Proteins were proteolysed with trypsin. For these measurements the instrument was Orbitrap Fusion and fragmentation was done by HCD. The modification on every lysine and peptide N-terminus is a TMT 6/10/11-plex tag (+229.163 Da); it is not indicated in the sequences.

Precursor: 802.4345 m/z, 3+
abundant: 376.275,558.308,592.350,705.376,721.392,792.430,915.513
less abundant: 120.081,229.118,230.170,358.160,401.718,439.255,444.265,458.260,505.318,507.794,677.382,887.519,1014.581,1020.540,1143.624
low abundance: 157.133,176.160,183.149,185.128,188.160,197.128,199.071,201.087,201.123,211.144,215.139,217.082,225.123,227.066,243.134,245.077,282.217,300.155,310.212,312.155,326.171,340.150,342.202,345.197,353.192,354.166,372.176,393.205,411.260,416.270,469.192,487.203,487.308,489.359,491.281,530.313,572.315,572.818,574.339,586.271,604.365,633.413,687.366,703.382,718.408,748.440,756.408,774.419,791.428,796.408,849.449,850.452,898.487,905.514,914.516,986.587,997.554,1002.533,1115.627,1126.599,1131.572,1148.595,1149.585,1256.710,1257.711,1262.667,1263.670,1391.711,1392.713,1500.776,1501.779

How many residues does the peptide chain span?
It has 17 residues.

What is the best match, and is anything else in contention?
DVNFPLVELEDIAESEK (prob. 99%)

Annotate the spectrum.
- 705.376: b4+
- 915.513: b6+
- 792.430: y5+
- 592.350: y3+
- 558.308: b3+
- 376.275: y1+
- 721.392: y4+
- 1014.581: b7+
- 505.318: y2+
- 230.170: tag ion
- 677.382: a4+
- 1143.624: b8+
- 229.118: internal-VE
- 358.160: internal-LED
- 887.519: a6+
- 120.081: immonium F
- 439.255: internal-PLVE
- 1020.540: y7+
- 444.265: b2+
- 211.144: internal-PL
- 905.514: y6+
- 243.134: internal-EL
- 215.139: internal-EL-CO
- 703.382: y4-H2O+
- 245.077: internal-ED
- 345.197: b1+
- 201.123: internal-VE-CO
- 1149.585: y8+
- 1501.779: b11+ isotope
- 225.123: internal-EL-H2O
- 183.149: internal-PL-CO
- 310.212: internal-PLV
- 986.587: a7+
- 1500.776: b11+
- 774.419: y5-H2O+
- 487.203: internal-ELED
- 354.166: internal-ELE-H2O
- 416.270: a2+
- 898.487: b6-NH3+
- 487.308: y2-H2O+
- 574.339: y3-H2O+
- 530.313: a3+
- 227.066: internal-ED-H2O
- 342.202: internal-LVE
- 201.087: internal-AE
- 1257.711: b9+ isotope
- 340.150: internal-LED-H2O
- 1131.572: y8-H2O+
- 199.071: internal-ES-H2O
- 185.128: internal-IA
- 1263.670: y9+ isotope
- 1262.667: y9+
- 1256.710: b9+
- 1115.627: a8+
- 300.155: internal-DIA
- 1392.713: y10+ isotope
- 1391.711: y10+
- 1002.533: y7-H2O+
- 687.366: b4-H2O+
- 997.554: b7-NH3+
- 157.133: internal-IA-CO
- 372.176: internal-ELE
- 1126.599: b8-NH3+
- 217.082: internal-ES

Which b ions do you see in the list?
b1, b2, b3, b4, b6, b7, b8, b9 and b11.

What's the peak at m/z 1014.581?
At m/z 1014.581: b7+, corresponding to the first 7 residues (DVNFPLV), charge 1+.

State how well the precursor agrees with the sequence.
Calculated m/z: 802.4332; error: +1.6 ppm.